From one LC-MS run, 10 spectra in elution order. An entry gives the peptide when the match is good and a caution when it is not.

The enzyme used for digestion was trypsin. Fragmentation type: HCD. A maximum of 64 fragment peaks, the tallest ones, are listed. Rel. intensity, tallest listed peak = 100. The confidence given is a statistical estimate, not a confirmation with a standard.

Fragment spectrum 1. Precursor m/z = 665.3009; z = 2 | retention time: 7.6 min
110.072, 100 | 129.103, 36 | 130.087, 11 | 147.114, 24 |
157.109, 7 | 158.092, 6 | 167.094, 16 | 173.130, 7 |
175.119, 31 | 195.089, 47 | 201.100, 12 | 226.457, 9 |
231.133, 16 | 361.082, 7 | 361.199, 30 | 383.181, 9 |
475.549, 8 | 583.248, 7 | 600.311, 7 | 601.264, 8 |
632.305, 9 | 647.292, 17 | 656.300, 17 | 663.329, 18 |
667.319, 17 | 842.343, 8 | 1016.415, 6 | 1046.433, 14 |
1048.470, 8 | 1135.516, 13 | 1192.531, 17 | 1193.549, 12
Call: HGSGSGQSSGFGHK (95%)
Precursor error: +1.1 ppm | Species: Homo sapiens
Fragment ions: 110.072 = immonium H; 129.103 = y(1)-H2O; 130.087 = y(1)-NH3; 147.114 = y(1); 167.094 = a(2); 195.089 = b(2); 583.248 = b(13)-H2O++; 656.300 = precursor-H2O++; 842.343 = b(10); 1046.433 = b(12); 1048.470 = y(11); 1135.516 = y(12); 1192.531 = y(13)

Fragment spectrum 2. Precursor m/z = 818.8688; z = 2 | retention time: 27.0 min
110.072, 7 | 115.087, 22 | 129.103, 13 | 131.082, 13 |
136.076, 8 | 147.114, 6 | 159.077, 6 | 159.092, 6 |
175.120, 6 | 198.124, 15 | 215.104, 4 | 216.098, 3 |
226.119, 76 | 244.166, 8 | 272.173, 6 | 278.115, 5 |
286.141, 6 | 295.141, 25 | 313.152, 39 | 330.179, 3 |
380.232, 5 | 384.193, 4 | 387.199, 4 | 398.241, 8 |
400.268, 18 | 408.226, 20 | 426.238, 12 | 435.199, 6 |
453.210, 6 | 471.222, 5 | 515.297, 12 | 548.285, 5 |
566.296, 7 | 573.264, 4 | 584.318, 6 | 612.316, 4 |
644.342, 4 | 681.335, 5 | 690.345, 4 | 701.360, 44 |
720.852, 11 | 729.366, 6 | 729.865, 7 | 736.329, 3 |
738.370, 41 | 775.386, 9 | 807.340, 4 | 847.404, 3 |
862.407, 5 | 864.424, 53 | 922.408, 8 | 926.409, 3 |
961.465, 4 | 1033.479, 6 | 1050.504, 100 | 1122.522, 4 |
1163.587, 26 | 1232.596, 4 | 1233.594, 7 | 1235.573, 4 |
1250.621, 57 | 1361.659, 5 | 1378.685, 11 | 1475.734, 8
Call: YNMGNGGPAPESVTDK (30%)
Fragment ions: 129.103 = y(1)-H2O; 136.076 = immonium Y; 147.114 = y(1); 278.115 = b(2); 775.386 = y(7)
Probable co-eluting peptide: SAPQSIWYGEDRPK, 2+, precursor 817.40. Ions: 159.077 = b(2); 244.166 = y(2); 400.268 = y(3); 471.222 = b(5); 515.297 = y(4); 701.360 = y(6); 864.424 = y(7); 1050.504 = y(8); 1163.587 = y(9); 1250.621 = y(10); 1475.734 = y(12)

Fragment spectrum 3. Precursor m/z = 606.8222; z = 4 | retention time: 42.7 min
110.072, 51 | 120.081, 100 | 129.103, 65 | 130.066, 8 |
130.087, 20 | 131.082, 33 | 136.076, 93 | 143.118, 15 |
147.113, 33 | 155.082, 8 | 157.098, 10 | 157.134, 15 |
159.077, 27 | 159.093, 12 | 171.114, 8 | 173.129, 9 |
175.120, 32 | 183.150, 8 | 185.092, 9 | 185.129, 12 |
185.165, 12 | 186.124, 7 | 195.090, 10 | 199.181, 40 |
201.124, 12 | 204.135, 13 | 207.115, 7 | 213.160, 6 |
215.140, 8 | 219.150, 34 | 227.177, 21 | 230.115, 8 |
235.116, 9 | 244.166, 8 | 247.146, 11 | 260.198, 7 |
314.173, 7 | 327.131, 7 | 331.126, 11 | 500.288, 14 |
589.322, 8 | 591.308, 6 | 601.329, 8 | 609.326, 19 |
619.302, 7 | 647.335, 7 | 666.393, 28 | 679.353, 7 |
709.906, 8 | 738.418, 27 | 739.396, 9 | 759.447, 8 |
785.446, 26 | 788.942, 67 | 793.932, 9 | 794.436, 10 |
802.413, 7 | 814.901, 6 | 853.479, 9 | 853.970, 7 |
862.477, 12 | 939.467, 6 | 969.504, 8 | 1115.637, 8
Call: LIYPSGTATAHLINSFHTPQGAK (60%)
Fragment ions: 110.072 = immonium H; 120.081 = immonium F; 129.103 = y(1)-H2O; 130.087 = y(1)-NH3; 136.076 = immonium Y; 147.113 = y(1); 199.181 = a(2); 201.124 = y(2)-NH3; 227.177 = b(2); 230.115 = internal GTA; 500.288 = y(5); 591.308 = y(11)-H2O++; 601.329 = y(6); 802.413 = y(15)-H2O++; 969.504 = y(19)++

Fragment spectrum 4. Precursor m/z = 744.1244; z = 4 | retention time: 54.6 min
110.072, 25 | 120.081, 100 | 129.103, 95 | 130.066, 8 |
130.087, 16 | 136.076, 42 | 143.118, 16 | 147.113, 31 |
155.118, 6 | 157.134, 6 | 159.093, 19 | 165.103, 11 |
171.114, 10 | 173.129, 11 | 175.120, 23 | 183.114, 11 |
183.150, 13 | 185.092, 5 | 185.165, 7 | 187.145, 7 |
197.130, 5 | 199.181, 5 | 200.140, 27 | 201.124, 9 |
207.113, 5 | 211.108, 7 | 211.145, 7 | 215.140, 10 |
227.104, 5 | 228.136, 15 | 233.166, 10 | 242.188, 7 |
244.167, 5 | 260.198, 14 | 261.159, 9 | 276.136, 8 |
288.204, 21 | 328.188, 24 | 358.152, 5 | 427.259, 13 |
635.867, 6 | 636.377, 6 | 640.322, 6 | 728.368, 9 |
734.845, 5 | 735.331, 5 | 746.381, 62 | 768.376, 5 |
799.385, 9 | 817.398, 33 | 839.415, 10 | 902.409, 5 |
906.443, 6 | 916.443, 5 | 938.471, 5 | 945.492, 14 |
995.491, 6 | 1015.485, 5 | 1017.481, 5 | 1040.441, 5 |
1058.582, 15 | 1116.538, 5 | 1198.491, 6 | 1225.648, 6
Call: FQSLTQTLDFHYQALANGVAQHAEQR (80%)
Fragment ions: 110.072 = immonium H; 120.081 = immonium F; 136.076 = immonium Y; 175.120 = y(1); 228.136 = internal GVA; 276.136 = b(2); 640.322 = y(5); 768.376 = y(6); 839.415 = y(7); 938.471 = y(8); 995.491 = y(9); 1017.481 = b(9)-NH3

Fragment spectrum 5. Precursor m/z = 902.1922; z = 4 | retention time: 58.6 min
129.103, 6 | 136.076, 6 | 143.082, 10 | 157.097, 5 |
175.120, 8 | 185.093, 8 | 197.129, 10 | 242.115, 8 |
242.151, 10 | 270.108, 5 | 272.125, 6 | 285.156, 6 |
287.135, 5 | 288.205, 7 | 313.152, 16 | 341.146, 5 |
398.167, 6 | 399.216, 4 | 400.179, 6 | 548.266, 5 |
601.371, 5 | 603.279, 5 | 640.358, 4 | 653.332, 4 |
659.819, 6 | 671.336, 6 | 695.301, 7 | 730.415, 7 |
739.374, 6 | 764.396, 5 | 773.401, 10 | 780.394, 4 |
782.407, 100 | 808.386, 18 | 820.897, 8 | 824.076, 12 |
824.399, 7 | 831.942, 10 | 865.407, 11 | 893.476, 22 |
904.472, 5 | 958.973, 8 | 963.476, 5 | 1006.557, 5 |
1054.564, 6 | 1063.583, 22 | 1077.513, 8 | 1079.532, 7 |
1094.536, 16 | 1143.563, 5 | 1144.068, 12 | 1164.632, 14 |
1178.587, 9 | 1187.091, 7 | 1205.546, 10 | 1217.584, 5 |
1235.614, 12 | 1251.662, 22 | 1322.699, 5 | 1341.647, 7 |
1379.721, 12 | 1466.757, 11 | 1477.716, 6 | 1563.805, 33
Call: IHEEEGIGPDQLVGDVLYYGDNHSEVVQLHSR picked at isotope +1 (90%)
Fragment ions: 136.076 = immonium Y; 175.120 = y(1); 270.108 = internal GPD; 272.125 = internal VGD; 341.146 = internal PDQ; 398.167 = internal GPDQ; 399.216 = y(3); 603.279 = b(11)++; 640.358 = y(5); 653.332 = y(11)++; 659.819 = b(12)++; 695.301 = b(6); 739.374 = y(13)++; 780.394 = a(7); 808.386 = b(7); 820.897 = y(14)++; 865.407 = b(8); 958.973 = y(16)++; 1054.564 = y(9); 1094.536 = y(19)++; 1144.068 = y(20)++; 1205.546 = b(11); 1477.716 = y(13)
Probable co-eluting peptide: AAVPSGASTGIYEALELR, 2+, precursor 902.97. Ions: 143.082 = b(2); 242.151 = b(3); 288.205 = y(2); 601.371 = y(5); 730.415 = y(6); 893.476 = y(7); 1006.557 = y(8); 1063.583 = y(9); 1164.632 = y(10); 1251.662 = y(11); 1322.699 = y(12); 1379.721 = y(13); 1466.757 = y(14); 1563.805 = y(15)

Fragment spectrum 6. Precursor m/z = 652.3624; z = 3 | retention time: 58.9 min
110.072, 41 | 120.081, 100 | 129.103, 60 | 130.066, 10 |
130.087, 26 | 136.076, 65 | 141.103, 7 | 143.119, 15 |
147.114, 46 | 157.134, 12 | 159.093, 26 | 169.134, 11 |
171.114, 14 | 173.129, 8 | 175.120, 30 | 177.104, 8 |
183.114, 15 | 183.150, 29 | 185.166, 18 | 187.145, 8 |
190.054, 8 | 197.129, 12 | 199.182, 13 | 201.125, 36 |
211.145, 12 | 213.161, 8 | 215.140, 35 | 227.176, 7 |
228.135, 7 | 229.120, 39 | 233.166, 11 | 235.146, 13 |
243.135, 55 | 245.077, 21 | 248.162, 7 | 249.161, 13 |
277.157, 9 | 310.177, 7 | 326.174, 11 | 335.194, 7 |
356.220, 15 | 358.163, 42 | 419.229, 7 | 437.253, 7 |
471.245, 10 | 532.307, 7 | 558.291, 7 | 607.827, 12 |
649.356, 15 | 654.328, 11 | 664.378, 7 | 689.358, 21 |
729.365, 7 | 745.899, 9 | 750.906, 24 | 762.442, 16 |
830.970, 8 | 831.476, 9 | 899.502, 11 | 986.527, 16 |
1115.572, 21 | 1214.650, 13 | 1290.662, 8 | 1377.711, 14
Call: IELVPIDLQNRPAWYK (85%)
Precursor error: -1.2 ppm
Fragment ions: 129.103 = y(1)-H2O; 130.087 = y(1)-NH3; 136.076 = immonium Y; 147.114 = y(1); 159.093 = immonium W; 215.140 = a(2); 243.135 = b(2); 310.177 = y(2); 326.174 = internal PID; 356.220 = b(3); 750.906 = y(12)++; 762.442 = b(7)-H2O; 1290.662 = y(10)

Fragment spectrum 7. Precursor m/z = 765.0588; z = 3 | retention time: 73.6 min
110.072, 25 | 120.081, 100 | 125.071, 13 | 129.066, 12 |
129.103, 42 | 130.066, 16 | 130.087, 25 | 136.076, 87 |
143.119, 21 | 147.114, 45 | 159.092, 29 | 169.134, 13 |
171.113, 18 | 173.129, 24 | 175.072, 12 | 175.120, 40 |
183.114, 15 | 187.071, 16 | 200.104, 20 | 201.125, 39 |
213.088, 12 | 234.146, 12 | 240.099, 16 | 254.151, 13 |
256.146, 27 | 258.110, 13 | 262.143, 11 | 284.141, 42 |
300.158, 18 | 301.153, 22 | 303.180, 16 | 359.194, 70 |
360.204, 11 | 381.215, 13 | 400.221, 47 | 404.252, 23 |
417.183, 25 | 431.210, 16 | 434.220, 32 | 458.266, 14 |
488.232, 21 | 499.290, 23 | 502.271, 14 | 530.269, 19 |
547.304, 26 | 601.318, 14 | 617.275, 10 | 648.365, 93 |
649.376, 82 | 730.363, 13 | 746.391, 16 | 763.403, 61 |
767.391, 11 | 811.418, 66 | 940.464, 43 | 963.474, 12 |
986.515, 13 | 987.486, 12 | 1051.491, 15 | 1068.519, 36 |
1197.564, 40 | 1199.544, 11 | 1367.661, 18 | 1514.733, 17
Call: EGLVLLADEVYQENVYVPDK (85%)
Precursor error: +0.9 ppm
Fragment ions: 129.103 = y(1)-H2O; 130.087 = y(1)-NH3; 136.076 = immonium Y; 147.114 = y(1); 187.071 = b(2); 262.143 = y(2); 300.158 = b(3); 359.194 = y(3); 381.215 = b(4)-H2O; 458.266 = y(4); 963.474 = y(8)

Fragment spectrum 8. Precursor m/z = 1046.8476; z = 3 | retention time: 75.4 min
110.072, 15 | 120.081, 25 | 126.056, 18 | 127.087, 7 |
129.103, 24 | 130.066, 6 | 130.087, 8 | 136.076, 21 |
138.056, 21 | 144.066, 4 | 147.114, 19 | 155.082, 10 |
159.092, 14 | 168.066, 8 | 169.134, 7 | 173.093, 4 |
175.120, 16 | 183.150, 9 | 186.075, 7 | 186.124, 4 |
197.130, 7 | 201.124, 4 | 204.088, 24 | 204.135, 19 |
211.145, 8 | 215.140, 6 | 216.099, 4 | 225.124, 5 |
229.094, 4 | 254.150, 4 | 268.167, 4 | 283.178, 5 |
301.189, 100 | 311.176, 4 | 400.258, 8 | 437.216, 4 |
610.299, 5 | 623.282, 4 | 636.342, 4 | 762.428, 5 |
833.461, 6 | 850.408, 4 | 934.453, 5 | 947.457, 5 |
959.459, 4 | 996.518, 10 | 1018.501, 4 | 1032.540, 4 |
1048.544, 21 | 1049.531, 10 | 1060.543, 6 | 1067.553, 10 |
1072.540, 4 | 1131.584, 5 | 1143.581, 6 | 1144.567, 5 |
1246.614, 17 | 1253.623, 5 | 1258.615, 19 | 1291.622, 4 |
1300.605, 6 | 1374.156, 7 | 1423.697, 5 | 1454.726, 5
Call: GPLENLTDHISDPVNNNAWAFATNFVPGK (45%); GPLENLTDHLSDPVNNNAWAFATNFVPGK (45%)
Fragment ions, taking the likeliest candidate: 110.072 = immonium H; 120.081 = immonium F; 127.087 = a(2); 129.103 = y(1)-H2O; 130.087 = y(1)-NH3; 147.114 = y(1); 155.082 = b(2); 159.092 = immonium W; 186.124 = y(2)-H2O; 204.135 = y(2); 254.150 = internal VPG; 268.167 = b(3); 283.178 = y(3)-H2O; 301.189 = y(3); 311.176 = internal PVN; 400.258 = y(4); 610.299 = internal PVNNNA; 833.461 = y(8); 850.408 = b(16)-NH3++; 959.459 = b(9)-H2O; 1072.540 = b(10)-H2O

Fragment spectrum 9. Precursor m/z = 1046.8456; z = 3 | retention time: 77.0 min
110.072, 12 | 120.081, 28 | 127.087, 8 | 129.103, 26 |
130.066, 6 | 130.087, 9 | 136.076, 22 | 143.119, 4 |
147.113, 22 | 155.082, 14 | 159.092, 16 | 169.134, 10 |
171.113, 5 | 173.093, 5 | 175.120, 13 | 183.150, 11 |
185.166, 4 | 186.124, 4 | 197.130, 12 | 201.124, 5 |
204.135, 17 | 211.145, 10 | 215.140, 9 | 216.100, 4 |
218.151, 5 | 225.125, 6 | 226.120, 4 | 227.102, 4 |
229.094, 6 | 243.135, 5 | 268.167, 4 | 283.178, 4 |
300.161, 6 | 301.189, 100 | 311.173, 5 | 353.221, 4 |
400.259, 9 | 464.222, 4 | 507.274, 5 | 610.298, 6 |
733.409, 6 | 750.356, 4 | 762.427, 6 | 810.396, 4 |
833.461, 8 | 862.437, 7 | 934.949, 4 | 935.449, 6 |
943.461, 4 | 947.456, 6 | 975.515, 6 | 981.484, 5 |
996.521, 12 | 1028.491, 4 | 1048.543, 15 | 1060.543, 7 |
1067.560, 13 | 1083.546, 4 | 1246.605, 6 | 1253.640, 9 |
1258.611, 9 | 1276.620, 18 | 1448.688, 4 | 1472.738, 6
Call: GPLENLTDHISDPVNNNAWAFATNFVPGK (45%); GPLENLTDHLSDPVNNNAWAFATNFVPGK (45%)
Fragment ions, taking the likeliest candidate: 110.072 = immonium H; 120.081 = immonium F; 127.087 = a(2); 129.103 = y(1)-H2O; 130.087 = y(1)-NH3; 147.113 = y(1); 155.082 = b(2); 159.092 = immonium W; 169.134 = internal PV-CO; 173.093 = internal AT; 183.150 = internal PL-CO; 186.124 = y(2)-H2O; 197.130 = internal PV; 201.124 = internal IS; 204.135 = y(2); 211.145 = internal PL; 215.140 = internal LT; 216.100 = internal TN; 225.125 = internal LE-H2O; 229.094 = internal NN; 243.135 = internal LE; 268.167 = b(3); 283.178 = y(3)-H2O; 301.189 = y(3); 311.173 = internal PVN; 400.259 = y(4); 610.298 = internal PVNNNA; 833.461 = y(8); 981.484 = y(18)++

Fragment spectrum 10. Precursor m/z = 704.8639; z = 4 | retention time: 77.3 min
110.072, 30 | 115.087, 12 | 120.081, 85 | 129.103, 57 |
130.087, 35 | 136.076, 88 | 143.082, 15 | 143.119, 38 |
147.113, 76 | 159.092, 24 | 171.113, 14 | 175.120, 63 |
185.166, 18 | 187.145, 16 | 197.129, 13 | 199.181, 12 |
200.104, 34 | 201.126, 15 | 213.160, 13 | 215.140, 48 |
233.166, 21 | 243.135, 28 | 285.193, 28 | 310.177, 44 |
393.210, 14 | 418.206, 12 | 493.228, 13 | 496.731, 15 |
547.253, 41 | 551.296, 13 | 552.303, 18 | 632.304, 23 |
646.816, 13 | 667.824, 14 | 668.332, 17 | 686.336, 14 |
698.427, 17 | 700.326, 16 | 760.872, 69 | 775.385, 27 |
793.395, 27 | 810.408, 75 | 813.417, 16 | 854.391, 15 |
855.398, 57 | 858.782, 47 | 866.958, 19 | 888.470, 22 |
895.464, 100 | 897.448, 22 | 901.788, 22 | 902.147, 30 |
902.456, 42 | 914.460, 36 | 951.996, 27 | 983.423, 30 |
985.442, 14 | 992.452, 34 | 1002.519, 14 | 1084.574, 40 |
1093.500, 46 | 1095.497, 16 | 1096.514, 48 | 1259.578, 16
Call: LEGERDITLGFVDLLRDDVIEQDR (90%)
Precursor error: -3.1 ppm
Fragment ions: 120.081 = immonium F; 175.120 = y(1); 215.140 = a(2); 243.135 = b(2); 418.206 = y(3); 547.253 = y(4); 700.326 = b(6); 813.417 = b(7); 858.782 = y(22)+++; 866.958 = y(14)++; 895.464 = y(15)++; 897.448 = b(8)-NH3; 901.788 = y(23)+++; 914.460 = b(8); 951.996 = y(16)++; 1002.519 = y(17)++; 1084.574 = b(10)